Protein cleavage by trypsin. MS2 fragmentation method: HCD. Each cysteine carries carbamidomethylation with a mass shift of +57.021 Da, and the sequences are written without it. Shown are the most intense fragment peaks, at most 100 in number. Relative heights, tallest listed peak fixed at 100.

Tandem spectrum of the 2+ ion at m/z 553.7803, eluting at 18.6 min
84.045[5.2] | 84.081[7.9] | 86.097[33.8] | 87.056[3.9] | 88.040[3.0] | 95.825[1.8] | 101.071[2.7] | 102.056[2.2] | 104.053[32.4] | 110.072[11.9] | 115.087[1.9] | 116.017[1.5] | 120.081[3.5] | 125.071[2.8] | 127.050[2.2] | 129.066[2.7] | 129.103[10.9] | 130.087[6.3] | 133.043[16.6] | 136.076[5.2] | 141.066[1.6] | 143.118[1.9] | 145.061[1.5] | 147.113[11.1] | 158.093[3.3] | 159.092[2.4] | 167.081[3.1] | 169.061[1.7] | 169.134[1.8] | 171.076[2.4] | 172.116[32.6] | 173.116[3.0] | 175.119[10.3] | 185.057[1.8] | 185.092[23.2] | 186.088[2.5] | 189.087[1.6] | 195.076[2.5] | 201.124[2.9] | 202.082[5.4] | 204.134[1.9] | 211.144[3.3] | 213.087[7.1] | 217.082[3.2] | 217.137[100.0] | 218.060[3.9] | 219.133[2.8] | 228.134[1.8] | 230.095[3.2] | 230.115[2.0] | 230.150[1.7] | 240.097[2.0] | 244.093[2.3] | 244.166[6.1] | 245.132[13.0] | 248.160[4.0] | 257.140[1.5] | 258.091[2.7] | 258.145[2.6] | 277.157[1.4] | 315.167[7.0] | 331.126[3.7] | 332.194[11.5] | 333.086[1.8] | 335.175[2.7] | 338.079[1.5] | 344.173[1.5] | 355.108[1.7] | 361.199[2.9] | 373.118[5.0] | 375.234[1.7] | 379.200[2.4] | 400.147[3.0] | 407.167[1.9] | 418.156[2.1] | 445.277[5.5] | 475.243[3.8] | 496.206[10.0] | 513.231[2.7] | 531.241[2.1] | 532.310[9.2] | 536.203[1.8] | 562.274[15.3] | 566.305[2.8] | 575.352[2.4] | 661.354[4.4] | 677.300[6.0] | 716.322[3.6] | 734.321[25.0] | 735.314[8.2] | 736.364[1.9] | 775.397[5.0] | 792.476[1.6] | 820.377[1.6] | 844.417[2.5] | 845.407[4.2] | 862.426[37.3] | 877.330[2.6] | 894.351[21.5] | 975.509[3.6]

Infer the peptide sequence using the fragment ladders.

For precursor m/z 553.7803 and charge 2+: neutral mass 1105.546 Da.

y ladder as read from the C-terminus, with water plus a proton (19.018) as the base:
y1 147.113: +128.095 = K
y3 332.194: +185.081 = a gap (could be A + N, or G + Q, in either order)
y4 445.277: +113.083 = L/I
y5 532.310: +87.033 = S
y6 661.354: +129.044 = E
y7 775.397: +114.043 = N
y8 862.426: +87.029 = S
y9 975.509: +113.083 = L/I
Spacing between the final y ion and MH+: 131.04 = M

These steps get as far as MLSNESL<gap 185.081>K, leaving the gaps open. Leu and Ile weigh the same, so both are written L.

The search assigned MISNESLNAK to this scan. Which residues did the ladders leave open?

Gap 185.081 -> NA (185.080)
The peptide's calculated mass is 1105.544 Da.

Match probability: 99%
Assigned peaks:
a2 217.137
y8 862.426
imm(L/I) 86.097
imm(M) 104.053
b2 245.132
y3 332.194
y1 147.113
y1-H2O 129.103
y5 532.310
imm(K-NH3) 84.081
y3-NH3 315.167
y1-NH3 130.087
y4 445.277
int. SN 202.082
imm(E-H2O) 84.045
y7 775.397
y6 661.354
y8-NH3 845.407
imm(N) 87.056
int. SNE 331.126
y9 975.509
int. NA-CO 158.093
int. ES 217.082
y2-NH3 201.124
y5-NH3++ 258.145
y8-H2O 844.417
int. NA 186.088
y7-H2O++ 379.200
int. NE 244.093
imm(E) 102.056
int. SNES 418.156
int. LN 228.134
int. ES-CO 189.087